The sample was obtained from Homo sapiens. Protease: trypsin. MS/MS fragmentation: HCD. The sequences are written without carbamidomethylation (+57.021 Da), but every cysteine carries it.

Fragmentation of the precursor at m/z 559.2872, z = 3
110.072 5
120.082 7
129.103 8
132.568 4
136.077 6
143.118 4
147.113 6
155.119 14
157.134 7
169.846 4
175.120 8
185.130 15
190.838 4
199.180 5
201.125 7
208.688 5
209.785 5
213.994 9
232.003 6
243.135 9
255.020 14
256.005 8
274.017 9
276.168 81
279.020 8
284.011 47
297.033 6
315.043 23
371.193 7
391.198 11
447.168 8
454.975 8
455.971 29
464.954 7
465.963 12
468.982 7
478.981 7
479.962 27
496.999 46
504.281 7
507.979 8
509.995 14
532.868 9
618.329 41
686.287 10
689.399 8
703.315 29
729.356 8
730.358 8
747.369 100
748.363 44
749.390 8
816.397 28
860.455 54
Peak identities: 157.134 a2; 175.120 y1; 185.130 b2; 243.135 internal IE; 276.168 y2; 371.193 b4; 391.198 y3; 504.281 y4; 618.329 y5; 686.287 b7-17; 703.315 b7; 729.356 y6-18; 747.369 y6; 816.397 b8; 860.455 y7
Top candidate: IAADMSNIIENLDTR
Confidence: firm, 99%
Modifications: none
Elemental formula: C69H118N20O26S
Share of listed intensity explained: 47%
Cleavages seen: 10 of 14
Taxon: Homo sapiens
Neutral mass: 1674.840 Da
Order not fixed by the main ion series: I1-A2, A3-D4, M5-N7